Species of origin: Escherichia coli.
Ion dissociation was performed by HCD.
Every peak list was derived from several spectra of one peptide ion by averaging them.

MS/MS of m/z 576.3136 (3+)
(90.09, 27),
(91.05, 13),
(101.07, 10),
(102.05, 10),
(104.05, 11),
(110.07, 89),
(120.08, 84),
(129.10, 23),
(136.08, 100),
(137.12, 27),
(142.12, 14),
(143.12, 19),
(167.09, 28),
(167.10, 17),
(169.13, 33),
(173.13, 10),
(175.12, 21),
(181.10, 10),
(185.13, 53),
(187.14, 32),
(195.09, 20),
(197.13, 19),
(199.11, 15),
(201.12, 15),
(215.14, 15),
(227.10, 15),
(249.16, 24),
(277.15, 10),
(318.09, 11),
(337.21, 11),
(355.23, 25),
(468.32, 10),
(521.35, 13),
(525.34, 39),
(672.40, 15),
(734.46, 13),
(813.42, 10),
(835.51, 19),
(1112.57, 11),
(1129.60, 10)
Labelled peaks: 185.13 = y1, 355.23 = y3, 468.32 = y4, 525.34 = y5, 672.40 = y6, 1129.60 = y11, 277.15 = b2, 1112.57 = y11-NH3, 249.16 = a2, 167.09 = internal HG-CO, 195.09 = internal HG, 110.07 = immonium H, 120.08 = immonium F, 136.08 = immonium Y
Leading candidate: LYAIHGTNANFGIGLR(+10.01) - fairly high, 90%
Elemental formula: C72[13C]6H121N19[15N]4O21
Calculated monoisotopic mass: 1725.9190 Da
Intensity explained: 54%